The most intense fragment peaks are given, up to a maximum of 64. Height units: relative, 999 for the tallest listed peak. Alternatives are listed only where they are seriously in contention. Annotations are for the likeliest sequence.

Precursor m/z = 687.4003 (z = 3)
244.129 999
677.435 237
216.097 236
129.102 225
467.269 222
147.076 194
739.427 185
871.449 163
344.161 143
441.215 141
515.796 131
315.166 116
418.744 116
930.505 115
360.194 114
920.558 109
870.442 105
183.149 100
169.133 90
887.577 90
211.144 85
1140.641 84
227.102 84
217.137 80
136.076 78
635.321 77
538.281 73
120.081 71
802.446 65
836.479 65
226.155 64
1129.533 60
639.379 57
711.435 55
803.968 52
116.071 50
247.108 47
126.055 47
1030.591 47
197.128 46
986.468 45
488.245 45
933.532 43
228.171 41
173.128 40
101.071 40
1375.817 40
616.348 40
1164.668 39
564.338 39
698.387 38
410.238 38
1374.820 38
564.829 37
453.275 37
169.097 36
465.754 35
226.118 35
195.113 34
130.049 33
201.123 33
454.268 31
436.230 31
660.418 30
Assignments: 101.071: Q immonium; 130.049: y1-17; 136.076: Y immonium; 147.076: y1; 216.097: b2; 226.118: y2-18; 227.102: y2-17; 244.129: y2; 315.166: b3; 360.194: PVY internal; 454.268: y4; 465.754: b8^2; 639.379: b6; 677.435: PLPKLQ internal; 698.387: PVYQPL internal; 802.446: b7; 803.968: b14^2; 920.558: y8; 930.505: b8; 1030.591: precursor^2; 1140.641: b10
Putative peptide: TNVKPVYQPLPKLQPLPQ, 99%
PTMs: none
Intensity explained: 47%
Bond coverage: 9 of 17
Protein match: Flocculation protein FLO11-like (LOC103511253, A0A1S3D5Y9)
Residues: 145-162
Taxon: Diaphorina citri
Precursor neutral mass: 2059.179 Da
Order not shown by the fragments: T1-N2, K4-V6, P9-L10, P11-Q14, P15-L16

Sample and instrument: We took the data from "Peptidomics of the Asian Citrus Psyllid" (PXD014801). Sampled organism(s): Diaphorina citri. The workflow contained no protease digestion step. What were the spectra measured on? Orbitrap Fusion Lumos.